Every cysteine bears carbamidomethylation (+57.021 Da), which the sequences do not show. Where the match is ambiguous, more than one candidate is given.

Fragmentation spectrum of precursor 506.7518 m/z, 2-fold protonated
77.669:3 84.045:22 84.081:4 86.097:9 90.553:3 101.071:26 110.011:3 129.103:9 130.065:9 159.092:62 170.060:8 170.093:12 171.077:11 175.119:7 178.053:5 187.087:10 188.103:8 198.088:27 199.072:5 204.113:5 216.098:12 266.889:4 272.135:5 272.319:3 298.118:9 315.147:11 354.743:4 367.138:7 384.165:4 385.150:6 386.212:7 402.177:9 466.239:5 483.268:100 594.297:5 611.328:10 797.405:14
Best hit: QSWQPPNR (prob. 99%)
Modified residues: none
Calculated monoisotopic mass: 1011.4886 Da
Intensity explained: 74%
Backbone bonds with an ion: 5 of 7
From protein: Uncharacterized protein (CHLRE_07g345850v5, A0A2K3DKX8)
Organism: Chlamydomonas reinhardtii
Annotation:
77.669:3[n/a] 84.045:22[Q-NH3 immonium] 84.081:4[n/a] 86.097:9[n/a] 90.553:3[n/a] 101.071:26[a1] 110.011:3[n/a] 129.103:9[n/a] 130.065:9[n/a] 159.092:62[W immonium] 170.060:8[n/a] 170.093:12[n/a] 171.077:11[n/a] 175.119:7[y1] 178.053:5[n/a] 187.087:10[n/a] 188.103:8[a2] 198.088:27[b2-H2O] 199.072:5[b2-NH3] 204.113:5[n/a] 216.098:12[b2] 266.889:4[n/a] 272.135:5[y2-NH3] 272.319:3[n/a] 298.118:9[n/a] 315.147:11[int WQ] 354.743:4[n/a] 367.138:7[n/a] 384.165:4[b3-H2O] 385.150:6[b3-NH3] 386.212:7[y3] 402.177:9[b3] 466.239:5[y4-NH3] 483.268:100[y4] 594.297:5[y5-NH3] 611.328:10[y5] 797.405:14[y6]

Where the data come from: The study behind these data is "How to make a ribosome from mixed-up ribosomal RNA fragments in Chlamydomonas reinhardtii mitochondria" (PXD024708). The analysed material came from Chlamydomonas reinhardtii. Methanol/ammonium acetate precipitation, DTT reduction, iodoacetamide alkylation, trypsin digestion; nanoLC (C18, 160 min gradient) on Q Exactive Plus, positive mode DDA, HCD top10. Protease: trypsin.